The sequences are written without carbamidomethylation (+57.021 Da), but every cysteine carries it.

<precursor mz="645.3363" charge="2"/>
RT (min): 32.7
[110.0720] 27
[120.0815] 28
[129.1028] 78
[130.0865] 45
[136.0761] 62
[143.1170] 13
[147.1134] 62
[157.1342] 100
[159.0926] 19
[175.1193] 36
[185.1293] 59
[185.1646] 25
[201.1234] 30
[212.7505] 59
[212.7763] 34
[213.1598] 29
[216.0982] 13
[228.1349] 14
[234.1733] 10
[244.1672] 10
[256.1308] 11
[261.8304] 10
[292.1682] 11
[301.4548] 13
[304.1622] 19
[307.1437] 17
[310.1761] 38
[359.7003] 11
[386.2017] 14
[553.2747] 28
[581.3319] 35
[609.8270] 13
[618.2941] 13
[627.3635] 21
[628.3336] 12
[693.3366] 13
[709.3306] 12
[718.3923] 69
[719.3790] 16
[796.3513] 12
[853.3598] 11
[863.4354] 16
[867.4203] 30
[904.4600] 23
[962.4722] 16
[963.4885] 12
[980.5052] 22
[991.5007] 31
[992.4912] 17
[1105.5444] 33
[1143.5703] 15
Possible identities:
1) ALNSWHGTIYK, almost certain
PTMs: none
Chemical formula: C60H88N16O16
Error: +1.3 ppm
Matched intensity: 63%
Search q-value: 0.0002
Species: Danio rerio
Measured neutral mass: 1288.658 Da
Peak assignments:
[110.0720] 27 <imm. H>
[120.0815] 28 <none>
[129.1028] 78 <y1-H2O>
[130.0865] 45 <y1-NH3>
[136.0761] 62 <imm. Y>
[143.1170] 13 <none>
[147.1134] 62 <y1>
[157.1342] 100 <a2>
[159.0926] 19 <imm. W>
[175.1193] 36 <none>
[185.1293] 59 <b2>
[185.1646] 25 <none>
[201.1234] 30 <none>
[212.7505] 59 <none>
[212.7763] 34 <none>
[213.1598] 29 <none>
[216.0982] 13 <none>
[228.1349] 14 <internal LN>
[234.1733] 10 <none>
[244.1672] 10 <none>
[256.1308] 11 <none>
[261.8304] 10 <none>
[292.1682] 11 <y2-H2O>
[301.4548] 13 <none>
[304.1622] 19 <none>
[307.1437] 17 <none>
[310.1761] 38 <y2>
[359.7003] 11 <y6²⁺>
[386.2017] 14 <b4>
[553.2747] 28 <y9²⁺>
[581.3319] 35 <y5>
[609.8270] 13 <y10²⁺>
[618.2941] 13 <none>
[627.3635] 21 <none>
[628.3336] 12 <none>
[693.3366] 13 <none>
[709.3306] 12 <b6>
[718.3923] 69 <y6>
[719.3790] 16 <none>
[796.3513] 12 <none>
[853.3598] 11 <none>
[863.4354] 16 <none>
[867.4203] 30 <b8>
[904.4600] 23 <y7>
[962.4722] 16 <b9-H2O>
[963.4885] 12 <none>
[980.5052] 22 <b9>
[991.5007] 31 <y8>
[992.4912] 17 <none>
[1105.5444] 33 <y9>
[1143.5703] 15 <b10>

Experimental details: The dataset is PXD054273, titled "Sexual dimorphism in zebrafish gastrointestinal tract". Derived from Danio rerio. Sample conditions: material: gastrointestinal tract. Protein cleavage by trypsin. Note that the data were acquired on Q Exactive HF with HCD fragmentation.